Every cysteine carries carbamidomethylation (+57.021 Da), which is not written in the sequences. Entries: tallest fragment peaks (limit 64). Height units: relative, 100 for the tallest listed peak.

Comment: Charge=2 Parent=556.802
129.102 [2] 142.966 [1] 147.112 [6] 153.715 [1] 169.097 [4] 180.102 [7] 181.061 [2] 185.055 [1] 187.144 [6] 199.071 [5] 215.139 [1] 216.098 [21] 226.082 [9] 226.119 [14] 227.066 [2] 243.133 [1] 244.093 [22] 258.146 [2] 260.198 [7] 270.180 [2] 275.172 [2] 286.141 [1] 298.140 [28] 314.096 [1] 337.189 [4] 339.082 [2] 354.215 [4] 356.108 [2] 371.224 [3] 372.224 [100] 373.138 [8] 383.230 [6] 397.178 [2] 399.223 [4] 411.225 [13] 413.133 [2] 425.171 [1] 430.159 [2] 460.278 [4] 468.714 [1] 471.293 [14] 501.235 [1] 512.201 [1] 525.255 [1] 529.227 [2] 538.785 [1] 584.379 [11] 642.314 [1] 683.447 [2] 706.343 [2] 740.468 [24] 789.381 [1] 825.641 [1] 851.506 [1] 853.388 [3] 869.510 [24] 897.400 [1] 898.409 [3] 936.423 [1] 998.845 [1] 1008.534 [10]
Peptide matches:
* NEEGVLVPQK [very high, 99%]
PTMs: none | Formula: C48H81N13O17 | Calculated mass: 1111.5873 Da | Intensity explained: 69% | Bond coverage: 8 of 9 | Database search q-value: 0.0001 | Source protein: asparaginase (LOC113503173, A0A7E5WJA0) | Taxon: Trichoplusia ni
Peak labels: 147.112 [y1] | 275.172 [y2] | 372.224 [y3] | 471.293 [y4] | 584.379 [y5] | 683.447 [y6] | 740.468 [y7] | 869.510 [y8] | 244.093 [b2] | 373.138 [b3] | 430.159 [b4] | 529.227 [b5] | 642.314 [b6] | 129.102 [y1-H2O] | 258.146 [y2-NH3] | 354.215 [y3-H2O] | 851.506 [y8-H2O] | 226.082 [b2-H2O] | 227.066 [b2-NH3] | 356.108 [b3-NH3] | 413.133 [b4-NH3] | 512.201 [b5-NH3] | 216.098 [a2] | 501.235 [a5] | 226.119 [internal PQ] | 270.180 [internal GVL] | 286.141 [internal EGV] | 399.223 [internal EGVL]

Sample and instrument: Species listed for the study: Spodoptera frugiperda and Trichoplusia ni. Enzyme used for proteolysis: trypsin. These are deconvoluted peaks, so an ion of higher charge, the precursor included, can appear at its 1+ m/z.